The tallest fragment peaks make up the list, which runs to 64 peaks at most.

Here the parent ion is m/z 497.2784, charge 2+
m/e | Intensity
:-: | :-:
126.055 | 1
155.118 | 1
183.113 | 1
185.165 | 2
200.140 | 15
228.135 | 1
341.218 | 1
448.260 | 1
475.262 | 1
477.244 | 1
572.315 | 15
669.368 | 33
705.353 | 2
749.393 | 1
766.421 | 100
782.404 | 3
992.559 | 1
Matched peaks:
* 475.262 = y4
* 572.315 = y5
* 669.368 = y6
* 766.421 = y7
* 228.135 = b2
* 749.393 = y7-NH3
* 200.140 = a2
Peptide call: NIPPPSVNR - confident
Molecular formula: C43H72N14O13; Calculated mass: 992.5403 Da; Cleavages seen: 4 of 8; Organism: Homo sapiens; Residues the ladder does not order: N1-I2, S6-R9

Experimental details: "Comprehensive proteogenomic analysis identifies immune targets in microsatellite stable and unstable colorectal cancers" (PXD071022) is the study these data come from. Taxonomy: Homo sapiens. Sample conditions: material: primary tumor tissue (colon); clinical group: colorectal adenocarcinoma; extract: HLA class I peptides (W6/32 immunoprecipitation). Enzyme: none (no digestion step). Source instrument: Orbitrap Ascend.